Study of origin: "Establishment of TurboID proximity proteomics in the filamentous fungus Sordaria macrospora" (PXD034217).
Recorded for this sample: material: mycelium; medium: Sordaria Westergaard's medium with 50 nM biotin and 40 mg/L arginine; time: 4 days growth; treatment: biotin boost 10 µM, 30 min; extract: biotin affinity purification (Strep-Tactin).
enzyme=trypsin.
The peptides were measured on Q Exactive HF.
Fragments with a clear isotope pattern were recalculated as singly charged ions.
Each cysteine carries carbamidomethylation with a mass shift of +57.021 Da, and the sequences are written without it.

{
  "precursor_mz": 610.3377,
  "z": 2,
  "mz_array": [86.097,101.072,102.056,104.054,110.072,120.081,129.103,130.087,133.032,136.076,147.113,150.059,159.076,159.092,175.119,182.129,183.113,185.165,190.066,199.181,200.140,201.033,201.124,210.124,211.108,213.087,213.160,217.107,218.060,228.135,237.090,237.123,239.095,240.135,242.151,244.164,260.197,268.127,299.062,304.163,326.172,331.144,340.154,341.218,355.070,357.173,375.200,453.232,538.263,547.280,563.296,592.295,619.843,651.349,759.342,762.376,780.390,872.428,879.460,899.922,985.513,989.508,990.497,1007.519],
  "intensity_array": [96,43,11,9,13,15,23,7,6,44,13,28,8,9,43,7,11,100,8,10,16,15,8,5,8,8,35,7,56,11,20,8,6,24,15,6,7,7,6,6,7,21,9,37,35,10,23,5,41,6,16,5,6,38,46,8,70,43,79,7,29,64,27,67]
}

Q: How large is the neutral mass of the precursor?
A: Take the m/z, subtract 1.00728, multiply what remains by 2, and you get 1218.661 Da.

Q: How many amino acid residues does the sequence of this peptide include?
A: 10 residues long.

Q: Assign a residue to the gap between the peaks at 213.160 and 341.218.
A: The residue matching the gap of 128.058 is glutamine (Q), residue mass 128.059.

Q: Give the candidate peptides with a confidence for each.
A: VIQVELYAER (prob. 99%)

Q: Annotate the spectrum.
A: Imm-L/I (86.097), Imm-Q (101.072), Imm-E (102.056), Imm-Y (136.076), y1 (175.119), a2 (185.165), internal QV-CO (200.140), b2 (213.160), internal QV (228.135), internal IQ (242.151), y2 (304.163), b3 (341.218), y3 (375.200), y4 (538.263), y5 (651.349), y6-H2O (762.376), y6 (780.390), y7 (879.460), y8-H2O (989.508), y8-NH3 (990.497), y8 (1007.519)

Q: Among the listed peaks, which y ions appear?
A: y1, y2, y3, y4, y5, y6, y7 and y8.

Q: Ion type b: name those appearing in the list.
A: b2 and b3.

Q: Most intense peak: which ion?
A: The peak at m/z 185.165 belongs to a2, i.e. the first 2 residues (VI), charge 1+, minus CO.